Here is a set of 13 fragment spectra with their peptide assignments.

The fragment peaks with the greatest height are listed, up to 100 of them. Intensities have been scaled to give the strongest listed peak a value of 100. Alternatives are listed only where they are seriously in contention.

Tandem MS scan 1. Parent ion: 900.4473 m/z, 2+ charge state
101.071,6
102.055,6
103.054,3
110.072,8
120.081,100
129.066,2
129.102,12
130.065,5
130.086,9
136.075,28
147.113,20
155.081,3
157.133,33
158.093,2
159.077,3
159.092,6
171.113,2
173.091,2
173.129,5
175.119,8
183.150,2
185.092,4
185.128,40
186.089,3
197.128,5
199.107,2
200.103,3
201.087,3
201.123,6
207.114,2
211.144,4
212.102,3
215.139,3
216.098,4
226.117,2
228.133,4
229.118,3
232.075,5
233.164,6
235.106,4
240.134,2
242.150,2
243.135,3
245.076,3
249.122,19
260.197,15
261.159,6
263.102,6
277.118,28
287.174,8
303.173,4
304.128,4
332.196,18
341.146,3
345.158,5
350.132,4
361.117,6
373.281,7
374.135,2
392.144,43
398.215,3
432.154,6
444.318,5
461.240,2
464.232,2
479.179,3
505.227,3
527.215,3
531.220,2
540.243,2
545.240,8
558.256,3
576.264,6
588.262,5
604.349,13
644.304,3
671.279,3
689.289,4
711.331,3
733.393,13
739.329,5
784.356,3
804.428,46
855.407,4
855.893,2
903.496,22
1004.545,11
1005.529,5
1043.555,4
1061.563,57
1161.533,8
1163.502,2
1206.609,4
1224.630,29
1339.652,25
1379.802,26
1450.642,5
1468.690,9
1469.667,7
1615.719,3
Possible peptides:
  ALFEDYGTVAEC[Carbamidomethyl]AIIK [firm, 99%]
Assigned peaks:
147.113 → y1
260.197 → y2
373.281 → y3
444.318 → y4
604.349 → y5
733.393 → y6
804.428 → y7
903.496 → y8
1004.545 → y9
1061.563 → y10
1224.630 → y11
1339.652 → y12
1468.690 → y13
185.128 → b2
332.196 → b3
461.240 → b4
576.264 → b5
739.329 → b6
129.102 → y1-H2O
130.086 → y1-NH3
1043.555 → y10-H2O
1206.609 → y11-H2O
558.256 → b5-H2O
157.133 → a2
711.331 → a6
159.077 → int GT
171.113 → int VA
173.091 → int AE-CO
173.129 → int TV-CO
201.087 → int AE
201.123 → int TV
232.075 → int C[Carbamidomethyl]A
233.164 → int LF-CO
245.076 → int ED
249.122 → int FE-CO
261.159 → int LF
277.118 → int FE
345.158 → int C[Carbamidomethyl]AI
361.117 → int AEC[Carbamidomethyl]
374.135 → int FED-H2O
392.144 → int FED
432.154 → int AEC[Carbamidomethyl]A
505.227 → int LFED
102.055 → imm. E
120.081 → imm. F
136.075 → imm. Y

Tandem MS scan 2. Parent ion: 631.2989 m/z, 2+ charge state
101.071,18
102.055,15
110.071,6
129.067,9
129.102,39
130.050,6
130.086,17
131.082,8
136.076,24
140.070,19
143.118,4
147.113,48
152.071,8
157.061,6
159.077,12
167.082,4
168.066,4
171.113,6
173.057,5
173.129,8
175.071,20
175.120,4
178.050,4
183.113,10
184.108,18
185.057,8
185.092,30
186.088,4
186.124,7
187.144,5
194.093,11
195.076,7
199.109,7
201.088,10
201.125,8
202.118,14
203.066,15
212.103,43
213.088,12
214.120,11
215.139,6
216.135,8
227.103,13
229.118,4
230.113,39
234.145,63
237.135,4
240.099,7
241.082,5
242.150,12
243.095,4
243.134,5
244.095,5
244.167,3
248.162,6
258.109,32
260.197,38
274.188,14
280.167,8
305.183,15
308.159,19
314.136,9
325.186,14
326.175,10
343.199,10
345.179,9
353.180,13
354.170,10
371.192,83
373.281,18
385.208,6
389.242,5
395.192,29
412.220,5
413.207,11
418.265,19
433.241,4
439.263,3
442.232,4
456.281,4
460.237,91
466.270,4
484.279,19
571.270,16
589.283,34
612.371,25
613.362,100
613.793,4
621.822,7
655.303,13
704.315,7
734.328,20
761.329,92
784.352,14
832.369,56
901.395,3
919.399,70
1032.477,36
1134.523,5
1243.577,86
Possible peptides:
  QTLSAGDEPESK [firm, 99%]
Assigned peaks:
147.113 → y1
234.145 → y2
460.237 → y4
589.283 → y5
704.315 → y6
761.329 → y7
832.369 → y8
919.399 → y9
1032.477 → y10
230.113 → b2
343.199 → b3
129.102 → y1-H2O
130.086 → y1-NH3
216.135 → y2-H2O
345.179 → y3-H2O
442.232 → y4-H2O
571.270 → y5-H2O
901.395 → y9-H2O
212.103 → b2-H2O
213.088 → b2-NH3
325.186 → b3-H2O
326.175 → b3-NH3
412.220 → b4-H2O
413.207 → b4-NH3
655.303 → b7-H2O
784.352 → b8-H2O
101.071 → a1
202.118 → a2
129.067 → int AG
131.082 → int SA-CO
159.077 → int SA
173.057 → int GD
173.129 → int LS-CO
183.113 → int LS-H2O
187.144 → int TL-CO
199.109 → int EP-CO
201.125 → int LS
215.139 → int TL
227.103 → int EP
244.095 → int AGD
314.136 → int PES
102.055 → imm. E

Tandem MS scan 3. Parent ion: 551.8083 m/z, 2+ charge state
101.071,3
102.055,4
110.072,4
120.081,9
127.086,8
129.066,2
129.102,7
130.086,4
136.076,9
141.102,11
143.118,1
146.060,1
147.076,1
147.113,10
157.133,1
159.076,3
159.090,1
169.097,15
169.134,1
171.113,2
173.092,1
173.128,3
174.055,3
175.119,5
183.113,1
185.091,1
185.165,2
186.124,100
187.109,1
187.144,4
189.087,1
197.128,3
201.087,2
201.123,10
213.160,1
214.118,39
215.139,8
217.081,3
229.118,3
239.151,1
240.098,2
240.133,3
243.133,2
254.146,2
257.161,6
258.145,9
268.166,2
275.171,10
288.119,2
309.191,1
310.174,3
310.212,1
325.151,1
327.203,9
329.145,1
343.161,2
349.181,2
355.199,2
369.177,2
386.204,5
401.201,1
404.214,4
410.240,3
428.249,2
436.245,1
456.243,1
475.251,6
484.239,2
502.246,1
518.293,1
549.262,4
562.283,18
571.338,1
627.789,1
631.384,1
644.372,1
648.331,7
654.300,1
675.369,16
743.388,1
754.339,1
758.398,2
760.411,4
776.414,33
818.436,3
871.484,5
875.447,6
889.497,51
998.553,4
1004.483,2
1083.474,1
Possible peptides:
  NVLTLSAEQK [firm, 99%]
Assigned peaks:
147.113 → y1
275.171 → y2
404.214 → y3
475.251 → y4
562.283 → y5
675.369 → y6
776.414 → y7
889.497 → y8
214.118 → b2
327.203 → b3
428.249 → b4
129.102 → y1-H2O
130.086 → y1-NH3
257.161 → y2-H2O
258.145 → y2-NH3
386.204 → y3-H2O
758.398 → y7-H2O
871.484 → y8-H2O
436.245 → y8-H2O^2
309.191 → b3-H2O
310.174 → b3-NH3
410.240 → b4-H2O
186.124 → a2
159.076 → int SA
173.092 → int AE-CO
173.128 → int LS-CO
183.113 → int LS-H2O
185.165 → int VL-CO
187.144 → int LT-CO
197.128 → int LT-H2O
201.087 → int AE
201.123 → int LS
213.160 → int VL
215.139 → int LT
288.119 → int SAE
329.145 → int AEQ
401.201 → int LSAE
101.071 → imm. Q
102.055 → imm. E

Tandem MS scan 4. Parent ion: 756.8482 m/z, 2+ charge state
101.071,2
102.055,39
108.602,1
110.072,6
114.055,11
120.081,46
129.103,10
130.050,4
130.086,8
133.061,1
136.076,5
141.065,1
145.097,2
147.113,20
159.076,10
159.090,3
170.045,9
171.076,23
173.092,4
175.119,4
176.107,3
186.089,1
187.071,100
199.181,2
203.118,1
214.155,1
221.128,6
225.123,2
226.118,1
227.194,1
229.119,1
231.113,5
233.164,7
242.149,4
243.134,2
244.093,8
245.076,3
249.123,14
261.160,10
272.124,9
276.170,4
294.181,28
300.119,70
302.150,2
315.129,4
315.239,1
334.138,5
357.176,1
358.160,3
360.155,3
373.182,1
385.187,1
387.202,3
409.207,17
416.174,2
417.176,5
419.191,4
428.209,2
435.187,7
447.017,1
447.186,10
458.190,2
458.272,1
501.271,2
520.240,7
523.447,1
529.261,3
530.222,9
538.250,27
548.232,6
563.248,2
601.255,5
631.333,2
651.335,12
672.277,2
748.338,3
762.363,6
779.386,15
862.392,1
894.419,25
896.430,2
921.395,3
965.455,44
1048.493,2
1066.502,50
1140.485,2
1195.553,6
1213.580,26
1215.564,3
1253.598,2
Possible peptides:
  [Acetyl]-AGEFTADQIEDFK [firm, 99%]
Assigned peaks:
147.113 → y1
294.181 → y2
409.207 → y3
538.250 → y4
651.335 → y5
779.386 → y6
894.419 → y7
965.455 → y8
1066.502 → y9
1213.580 → y10
114.055 → b1
171.076 → b2
300.119 → b3
447.186 → b4
548.232 → b5
129.103 → y1-H2O
130.086 → y1-NH3
276.170 → y2-H2O
520.240 → y4-H2O
762.363 → y6-NH3
1048.493 → y9-H2O
1195.553 → y10-H2O
530.222 → b5-H2O
601.255 → b6-H2O
272.124 → a3
419.191 → a4
748.338 → parent-NH3^2
145.097 → int TA-CO
159.076 → int GE-CO
173.092 → int TA
187.071 → int GE
214.155 → int QI-CO
221.128 → int FT-CO
225.123 → int IE-H2O
231.113 → int FT-H2O
242.149 → int QI
243.134 → int IE
244.093 → int DQ
245.076 → int ED
249.123 → int FT
315.129 → int ADQ
334.138 → int GEF
357.176 → int DQI
358.160 → int IED
416.174 → int TADQ
435.187 → int GEFT
101.071 → imm. Q
102.055 → imm. E
120.081 → imm. F

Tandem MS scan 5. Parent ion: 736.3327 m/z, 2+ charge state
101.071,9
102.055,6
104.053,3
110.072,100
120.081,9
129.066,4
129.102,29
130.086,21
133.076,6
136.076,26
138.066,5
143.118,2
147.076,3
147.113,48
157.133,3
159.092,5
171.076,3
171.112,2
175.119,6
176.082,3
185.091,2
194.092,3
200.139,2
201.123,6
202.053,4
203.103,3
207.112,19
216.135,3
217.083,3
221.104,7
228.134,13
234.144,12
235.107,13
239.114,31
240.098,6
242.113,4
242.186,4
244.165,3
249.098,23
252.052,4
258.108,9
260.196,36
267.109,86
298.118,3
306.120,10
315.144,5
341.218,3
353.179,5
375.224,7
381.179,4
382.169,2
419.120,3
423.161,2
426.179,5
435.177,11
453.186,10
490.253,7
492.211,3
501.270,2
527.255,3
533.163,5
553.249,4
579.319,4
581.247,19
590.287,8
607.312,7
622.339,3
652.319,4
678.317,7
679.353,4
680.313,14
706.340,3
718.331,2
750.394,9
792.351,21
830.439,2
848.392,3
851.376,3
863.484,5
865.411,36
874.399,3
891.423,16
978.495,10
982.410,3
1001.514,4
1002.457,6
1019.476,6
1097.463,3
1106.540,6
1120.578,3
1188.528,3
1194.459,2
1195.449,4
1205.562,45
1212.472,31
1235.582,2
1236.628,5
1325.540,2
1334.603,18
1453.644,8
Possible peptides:
  HEWQVNGMDDIK [firm, 99%]
Assigned peaks:
147.113 → y1
260.196 → y2
375.224 → y3
490.253 → y4
678.317 → y6
792.351 → y7
891.423 → y8
1019.476 → y9
1205.562 → y10
1334.603 → y11
267.109 → b2
453.186 → b3
581.247 → b4
680.313 → b5
851.376 → b7
982.410 → b8
1212.472 → b10
1325.540 → b11
129.102 → y1-H2O
130.086 → y1-NH3
242.186 → y2-H2O
874.399 → y8-NH3
1002.457 → y9-NH3
1188.528 → y10-NH3
249.098 → b2-H2O
435.177 → b3-H2O
1194.459 → b10-H2O
1195.449 → b10-NH3
239.114 → a2
553.249 → a4
652.319 → a5
200.139 → int QV-CO
228.134 → int QV
315.144 → int WQ
419.120 → int GMDD
101.071 → imm. Q
102.055 → imm. E
104.053 → imm. M
110.072 → imm. H
159.092 → imm. W

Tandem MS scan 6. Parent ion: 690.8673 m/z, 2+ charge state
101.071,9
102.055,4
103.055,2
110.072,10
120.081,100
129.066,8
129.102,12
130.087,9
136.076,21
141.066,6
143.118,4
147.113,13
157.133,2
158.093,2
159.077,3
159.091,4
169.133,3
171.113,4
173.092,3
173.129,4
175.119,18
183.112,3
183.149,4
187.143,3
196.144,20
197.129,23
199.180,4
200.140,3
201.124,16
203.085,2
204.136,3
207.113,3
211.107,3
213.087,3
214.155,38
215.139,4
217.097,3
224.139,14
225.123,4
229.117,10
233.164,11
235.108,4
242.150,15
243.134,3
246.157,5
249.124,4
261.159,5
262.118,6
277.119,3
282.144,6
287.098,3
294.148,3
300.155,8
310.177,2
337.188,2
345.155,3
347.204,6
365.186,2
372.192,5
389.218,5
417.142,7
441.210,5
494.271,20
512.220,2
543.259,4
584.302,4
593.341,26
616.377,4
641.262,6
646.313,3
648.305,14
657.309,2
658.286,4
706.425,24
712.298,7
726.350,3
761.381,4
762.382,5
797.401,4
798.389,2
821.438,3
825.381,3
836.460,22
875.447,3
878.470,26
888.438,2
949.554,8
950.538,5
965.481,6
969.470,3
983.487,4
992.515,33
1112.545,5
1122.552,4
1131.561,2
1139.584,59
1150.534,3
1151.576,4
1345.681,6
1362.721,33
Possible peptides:
  QLFNGDIVFTAR [firm, 99%]
Assigned peaks:
175.119 → y1
246.157 → y2
347.204 → y3
494.271 → y4
593.341 → y5
706.425 → y6
878.470 → y8
992.515 → y9
1139.584 → y10
242.150 → b2
389.218 → b3
158.093 → y1-NH3
1122.552 → y10-NH3
224.139 → b2-H2O
225.123 → b2-NH3
372.192 → b3-NH3
543.259 → b5-NH3
658.286 → b6-NH3
101.071 → a1
214.155 → a2
173.092 → int TA
201.124 → int DI-CO
229.117 → int DI
233.164 → int LF-CO
249.124 → int FT
261.159 → int LF
262.118 → int FN
287.098 → int NGD
120.081 → imm. F

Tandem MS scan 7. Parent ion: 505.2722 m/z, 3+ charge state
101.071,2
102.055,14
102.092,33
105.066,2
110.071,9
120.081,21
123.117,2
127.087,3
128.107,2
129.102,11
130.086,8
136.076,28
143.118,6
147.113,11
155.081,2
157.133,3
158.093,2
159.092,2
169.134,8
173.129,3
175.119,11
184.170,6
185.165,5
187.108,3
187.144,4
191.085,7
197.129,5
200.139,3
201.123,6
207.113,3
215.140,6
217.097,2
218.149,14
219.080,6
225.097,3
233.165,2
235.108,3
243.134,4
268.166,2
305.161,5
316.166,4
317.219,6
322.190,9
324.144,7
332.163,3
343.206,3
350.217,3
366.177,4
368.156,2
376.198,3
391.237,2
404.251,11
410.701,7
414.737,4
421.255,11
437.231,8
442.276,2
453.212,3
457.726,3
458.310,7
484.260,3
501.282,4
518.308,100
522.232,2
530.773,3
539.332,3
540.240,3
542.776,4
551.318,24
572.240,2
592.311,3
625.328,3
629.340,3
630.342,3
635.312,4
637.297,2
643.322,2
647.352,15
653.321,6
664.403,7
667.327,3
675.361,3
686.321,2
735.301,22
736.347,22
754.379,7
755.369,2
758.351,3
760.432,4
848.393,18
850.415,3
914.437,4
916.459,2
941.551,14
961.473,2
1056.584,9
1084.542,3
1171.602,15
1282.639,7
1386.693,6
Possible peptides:
  LTQDDLETVRPAR [good, 90%]
Assigned peaks:
175.119 → y1
343.206 → y3
350.217 → y6^2
414.737 → y7^2
941.551 → y8
1056.584 → y9
215.140 → b2
1171.602 → b10
158.093 → y1-NH3
1282.639 → y11-NH3
197.129 → b2-H2O
187.144 → a2
101.071 → imm. Q
102.055 → imm. E

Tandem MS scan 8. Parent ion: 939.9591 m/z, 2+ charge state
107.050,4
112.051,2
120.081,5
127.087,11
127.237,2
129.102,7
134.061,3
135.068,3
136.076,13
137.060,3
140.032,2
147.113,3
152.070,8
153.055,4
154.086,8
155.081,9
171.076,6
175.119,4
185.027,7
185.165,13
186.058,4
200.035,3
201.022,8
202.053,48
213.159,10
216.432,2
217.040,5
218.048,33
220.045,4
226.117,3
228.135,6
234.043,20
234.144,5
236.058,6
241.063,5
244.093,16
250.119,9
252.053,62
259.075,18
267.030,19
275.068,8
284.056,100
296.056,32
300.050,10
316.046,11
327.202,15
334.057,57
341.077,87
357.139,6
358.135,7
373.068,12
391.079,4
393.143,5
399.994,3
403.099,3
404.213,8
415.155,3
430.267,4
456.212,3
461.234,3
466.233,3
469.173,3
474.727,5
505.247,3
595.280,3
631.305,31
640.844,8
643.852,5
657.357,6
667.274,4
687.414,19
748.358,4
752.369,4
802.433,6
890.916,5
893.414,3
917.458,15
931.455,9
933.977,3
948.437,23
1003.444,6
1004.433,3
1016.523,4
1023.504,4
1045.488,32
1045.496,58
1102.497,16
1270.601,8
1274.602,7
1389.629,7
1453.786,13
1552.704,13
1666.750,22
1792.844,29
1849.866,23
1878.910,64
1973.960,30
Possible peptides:
  VLNYDEEVDDTRPVSK [good, 90%]
Assigned peaks:
147.113 → y1
234.144 → y2
430.267 → y4
687.414 → y6
802.433 → y7
917.458 → y8
1016.523 → y9
1274.602 → y11
1389.629 → y12
1552.704 → y13
1666.750 → y14
213.159 → b2
327.202 → b3
129.102 → y1-H2O
185.165 → a2
931.455 → parent-NH3^2
1878.910 → parent
136.076 → imm. Y

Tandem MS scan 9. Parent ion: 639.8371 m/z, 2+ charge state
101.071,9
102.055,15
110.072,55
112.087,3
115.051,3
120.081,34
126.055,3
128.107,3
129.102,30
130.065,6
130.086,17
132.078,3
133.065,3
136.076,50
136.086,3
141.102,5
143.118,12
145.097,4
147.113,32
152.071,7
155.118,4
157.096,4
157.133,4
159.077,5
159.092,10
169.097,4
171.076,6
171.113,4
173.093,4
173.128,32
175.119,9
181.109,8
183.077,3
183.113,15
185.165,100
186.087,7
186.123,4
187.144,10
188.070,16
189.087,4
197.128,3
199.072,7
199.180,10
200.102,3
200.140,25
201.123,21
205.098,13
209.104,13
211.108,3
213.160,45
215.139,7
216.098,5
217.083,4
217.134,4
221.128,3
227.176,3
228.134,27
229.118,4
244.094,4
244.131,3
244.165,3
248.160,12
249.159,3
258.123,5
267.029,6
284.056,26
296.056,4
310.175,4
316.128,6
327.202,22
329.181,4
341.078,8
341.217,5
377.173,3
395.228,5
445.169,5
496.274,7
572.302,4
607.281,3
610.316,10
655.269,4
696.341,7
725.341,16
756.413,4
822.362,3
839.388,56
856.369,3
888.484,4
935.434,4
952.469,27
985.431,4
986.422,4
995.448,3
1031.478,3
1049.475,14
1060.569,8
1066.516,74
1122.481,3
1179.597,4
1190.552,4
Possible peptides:
  VLNLNDNTFTK [firm, 99%]
Assigned peaks:
147.113 → y1
248.160 → y2
395.228 → y3
496.274 → y4
610.316 → y5
725.341 → y6
839.388 → y7
952.469 → y8
1066.516 → y9
1179.597 → y10
213.160 → b2
327.202 → b3
129.102 → y1-H2O
130.086 → y1-NH3
822.362 → y7-NH3
935.434 → y8-NH3
1049.475 → y9-NH3
310.175 → b3-NH3
185.165 → a2
200.140 → int LN-CO
216.098 → int NT
228.134 → int LN
341.217 → int LNL
445.169 → int NDNT
120.081 → imm. F

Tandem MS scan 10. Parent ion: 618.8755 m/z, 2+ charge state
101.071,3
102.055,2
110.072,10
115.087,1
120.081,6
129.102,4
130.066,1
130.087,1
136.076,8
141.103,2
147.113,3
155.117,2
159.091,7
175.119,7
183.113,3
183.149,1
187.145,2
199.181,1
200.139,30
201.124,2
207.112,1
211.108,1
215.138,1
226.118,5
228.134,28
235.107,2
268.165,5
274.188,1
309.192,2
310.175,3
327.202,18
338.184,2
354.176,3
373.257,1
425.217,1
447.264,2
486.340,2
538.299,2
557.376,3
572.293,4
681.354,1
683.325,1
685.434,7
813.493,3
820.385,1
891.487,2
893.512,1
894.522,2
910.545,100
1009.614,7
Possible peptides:
  NLVPQQALVVR [firm, 99%]
Assigned peaks:
175.119 → y1
274.188 → y2
373.257 → y3
486.340 → y4
557.376 → y5
685.434 → y6
813.493 → y7
910.545 → y8
1009.614 → y9
228.134 → b2
327.202 → b3
893.512 → y8-NH3
447.264 → y8-NH3^2
211.108 → b2-NH3
309.192 → b3-H2O
310.175 → b3-NH3
200.139 → a2
226.118 → int PQ
354.176 → int PQQ
425.217 → int PQQA
538.299 → int PQQAL
101.071 → imm. Q

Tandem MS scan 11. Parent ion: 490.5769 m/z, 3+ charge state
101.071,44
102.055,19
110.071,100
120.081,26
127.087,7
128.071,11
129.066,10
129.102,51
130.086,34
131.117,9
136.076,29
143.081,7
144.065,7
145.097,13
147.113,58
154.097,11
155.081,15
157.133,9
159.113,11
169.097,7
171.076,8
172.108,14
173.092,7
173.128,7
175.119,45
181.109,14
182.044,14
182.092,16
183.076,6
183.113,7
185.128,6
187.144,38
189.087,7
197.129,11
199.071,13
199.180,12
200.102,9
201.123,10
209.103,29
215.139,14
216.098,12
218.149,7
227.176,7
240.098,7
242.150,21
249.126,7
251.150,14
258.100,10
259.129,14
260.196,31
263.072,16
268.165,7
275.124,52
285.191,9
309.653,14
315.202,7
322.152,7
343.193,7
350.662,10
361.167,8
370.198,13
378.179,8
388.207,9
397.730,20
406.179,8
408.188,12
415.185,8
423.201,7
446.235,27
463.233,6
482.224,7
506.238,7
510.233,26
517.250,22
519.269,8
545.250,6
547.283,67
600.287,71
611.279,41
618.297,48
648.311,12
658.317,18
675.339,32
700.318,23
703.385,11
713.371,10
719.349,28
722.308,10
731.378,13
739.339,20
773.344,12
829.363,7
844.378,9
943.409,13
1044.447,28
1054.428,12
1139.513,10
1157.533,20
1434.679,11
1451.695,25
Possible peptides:
  QAILTNEGHQC[Carbamidomethyl]AK [firm, 99%]
Assigned peaks:
147.113 → y1
218.149 → y2
378.179 → y3
506.238 → y4
322.152 → y5^2
700.318 → y6
350.662 → y6^2
829.363 → y7
415.185 → y7^2
943.409 → y8
1044.447 → y9
1157.533 → y10
200.102 → b2
129.102 → y1-H2O
130.086 → y1-NH3
201.123 → y2-NH3
406.179 → y7-H2O^2
1139.513 → y10-H2O
182.092 → b2-H2O
183.076 → b2-NH3
101.071 → a1
172.108 → a2
285.191 → a3
102.055 → imm. E
110.071 → imm. H
Looks chimeric with: HHLETLQTSTM[Oxidation]R, 3+, precursor 490.58. Ions: y1 175.119, b2 275.124, b3 388.207, y3 423.201, y4 510.233, b4 517.250, y5 611.279, b5 618.297, b6 731.378, y6 739.339

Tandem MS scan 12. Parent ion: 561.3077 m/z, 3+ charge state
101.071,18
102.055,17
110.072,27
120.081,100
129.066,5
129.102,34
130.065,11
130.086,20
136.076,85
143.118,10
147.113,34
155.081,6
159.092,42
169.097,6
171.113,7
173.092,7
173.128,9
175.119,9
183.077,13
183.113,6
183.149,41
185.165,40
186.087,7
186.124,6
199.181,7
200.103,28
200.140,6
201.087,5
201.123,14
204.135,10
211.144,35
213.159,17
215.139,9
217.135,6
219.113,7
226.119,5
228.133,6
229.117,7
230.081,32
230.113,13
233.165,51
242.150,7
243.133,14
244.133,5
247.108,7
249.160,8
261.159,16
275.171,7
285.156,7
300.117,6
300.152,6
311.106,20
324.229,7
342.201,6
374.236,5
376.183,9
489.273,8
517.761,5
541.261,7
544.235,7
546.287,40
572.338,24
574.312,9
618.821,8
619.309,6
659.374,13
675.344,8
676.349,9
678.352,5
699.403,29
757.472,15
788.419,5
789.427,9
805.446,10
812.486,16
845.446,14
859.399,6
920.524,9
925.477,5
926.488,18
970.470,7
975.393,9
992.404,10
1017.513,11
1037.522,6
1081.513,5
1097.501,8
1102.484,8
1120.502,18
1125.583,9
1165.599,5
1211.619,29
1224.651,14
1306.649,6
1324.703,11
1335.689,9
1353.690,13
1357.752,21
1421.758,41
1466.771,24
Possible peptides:
  LFPLIQNM[Oxidation]HPSLAGK [firm, 99%]
Assigned peaks:
147.113 → y1
204.135 → y2
275.171 → y3
572.338 → y6
970.470 → y9
1211.619 → y11
1324.703 → y12
1421.758 → y13
261.159 → b2
129.102 → y1-H2O
130.086 → y1-NH3
186.124 → y2-H2O
1081.513 → y10-NH3
541.261 → y10-NH3^2
1357.752 → y13-CH4SO
233.165 → a2
242.150 → int LAG
324.229 → int PLI
101.071 → imm. Q
110.072 → imm. H
120.081 → imm. F

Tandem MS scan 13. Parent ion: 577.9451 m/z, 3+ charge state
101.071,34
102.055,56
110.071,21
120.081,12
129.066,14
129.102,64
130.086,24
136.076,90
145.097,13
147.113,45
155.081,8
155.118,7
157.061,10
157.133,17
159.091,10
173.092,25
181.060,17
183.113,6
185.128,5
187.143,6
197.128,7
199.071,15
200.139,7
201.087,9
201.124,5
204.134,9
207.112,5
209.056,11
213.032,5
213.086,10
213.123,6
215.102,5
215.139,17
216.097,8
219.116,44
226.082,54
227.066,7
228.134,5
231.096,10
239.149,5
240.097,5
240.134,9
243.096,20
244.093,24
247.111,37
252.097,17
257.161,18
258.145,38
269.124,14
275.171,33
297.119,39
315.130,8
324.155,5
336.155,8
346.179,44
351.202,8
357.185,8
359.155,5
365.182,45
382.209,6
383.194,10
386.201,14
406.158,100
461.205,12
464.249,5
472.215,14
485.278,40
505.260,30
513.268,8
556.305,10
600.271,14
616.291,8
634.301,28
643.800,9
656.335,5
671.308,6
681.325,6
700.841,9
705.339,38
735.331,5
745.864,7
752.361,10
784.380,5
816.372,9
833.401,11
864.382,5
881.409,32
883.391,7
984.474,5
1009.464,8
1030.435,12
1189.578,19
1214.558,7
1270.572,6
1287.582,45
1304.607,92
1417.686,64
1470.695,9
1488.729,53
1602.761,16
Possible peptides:
  ENAIDRAEQAETEQK [firm, 99%]
Assigned peaks:
147.113 → y1
275.171 → y2
505.260 → y4
634.301 → y5
705.339 → y6
833.401 → y7
1189.578 → y10
1304.607 → y11
1417.686 → y12
1488.729 → y13
1602.761 → y14
244.093 → b2
315.130 → b3
129.102 → y1-H2O
130.086 → y1-NH3
257.161 → y2-H2O
258.145 → y2-NH3
386.201 → y3-H2O
616.291 → y5-H2O
816.372 → y7-NH3
1287.582 → y11-NH3
643.800 → y11-H2O^2
700.841 → y12-NH3^2
226.082 → b2-H2O
227.066 → b2-NH3
297.119 → b3-H2O
681.325 → b6-H2O
752.361 → b7-H2O
881.409 → b8-H2O
1009.464 → b9-H2O
102.055 → a1
216.097 → a2
157.133 → int AI-CO
173.092 → int AE-CO
185.128 → int AI
201.087 → int AE
213.086 → int ET-H2O
231.096 → int ET
357.185 → int RAE
359.155 → int TEQ
472.215 → int DRAE
101.071 → imm. Q

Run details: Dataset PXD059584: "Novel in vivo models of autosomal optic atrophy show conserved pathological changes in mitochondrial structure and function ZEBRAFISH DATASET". The origin of the sample is Danio rerio. The sample was digested using trypsin. Tandem mass spectra were obtained on Q Exactive. Peaks come from MaxQuant's processed lists, in which most multiply charged fragments are given as 1+.